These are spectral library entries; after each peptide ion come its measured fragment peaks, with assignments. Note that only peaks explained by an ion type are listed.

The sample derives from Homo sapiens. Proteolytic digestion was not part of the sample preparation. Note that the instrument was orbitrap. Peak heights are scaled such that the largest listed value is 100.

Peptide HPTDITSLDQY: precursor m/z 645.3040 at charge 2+
136.08 : 47 (immonium Y); 173.13 : 16 (internal-SL-CO); 182.08 : 34 (y1); 201.12 : 14 (internal-SL)
229.12 : 11 (internal-DI); 235.12 : 100 (b2); 244.09 : 21 (internal-DQ); 292.13 : 31 (y2-H2O)
293.11 : 37 (y2-NH3); 310.14 : 4 (y2); 314.14 : 17 (internal-PTD); 316.15 : 8 (internal-SLD)
408.14 : 15 (y3-NH3); 417.20 : 5 (internal-DITS); 427.22 : 8 (internal-PTDI); 433.18 : 11 (b4-H2O)
451.20 : 22 (b4); 528.27 : 5 (internal-PTDIT); 536.29 : 9 (a5); 546.27 : 10 (b5-H2O)
564.28 : 24 (b5); 615.30 : 5 (internal-PTDITS); 647.32 : 37 (b6-H2O); 665.33 : 14 (b6)
724.36 : 6 (a7); 734.35 : 75 (b7-H2O); 752.36 : 40 (b7); 837.45 : 10 (a8)
847.43 : 13 (b8-H2O); 865.44 : 9 (b8); 962.46 : 28 (b9-H2O); 980.47 : 18 (b9)
1108.54 : 4 (b10)
Estimated probability: 0.99

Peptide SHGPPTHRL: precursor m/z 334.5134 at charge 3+
70.07 : 26 (immonium P); 74.06 : 4 (immonium T); 86.10 : 100 (immonium L/I); 110.07 : 10 (immonium H)
132.10 : 7 (y1); 225.10 : 12 (b2); 292.14 : 9 (internal-HGP); 328.51 : 5 (p-H2O 3+)
379.17 : 4 (b4); 425.26 : 17 (y3); 526.31 : 8 (y4); 623.36 : 21 (y5)
914.49 : 12 (y8)
Estimated probability: 0.99

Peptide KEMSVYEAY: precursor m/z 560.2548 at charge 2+
136.08 : 100 (immonium Y); 182.08 : 75 (y1); 240.14 : 6 (b2-H2O); 253.12 : 17 (y2)
258.15 : 6 (b2); 265.12 : 5 (internal-YE-CO); 293.11 : 14 (internal-YE); 300.14 : 4 (internal-MSV-H2O)
318.15 : 3 (internal-MSV); 364.15 : 4 (y3-H2O); 371.18 : 3 (b3-H2O); 389.19 : 5 (b3)
458.21 : 3 (b4-H2O); 476.22 : 2 (b4); 479.21 : 2 (internal-SVYE); 547.29 : 7 (a5)
575.29 : 25 (b5); 710.36 : 9 (a6); 720.34 : 5 (b6-H2O); 738.35 : 18 (b6)
839.40 : 3 (a7); 849.38 : 3 (b7-H2O); 867.40 : 11 (b7)
Estimated probability: 0.99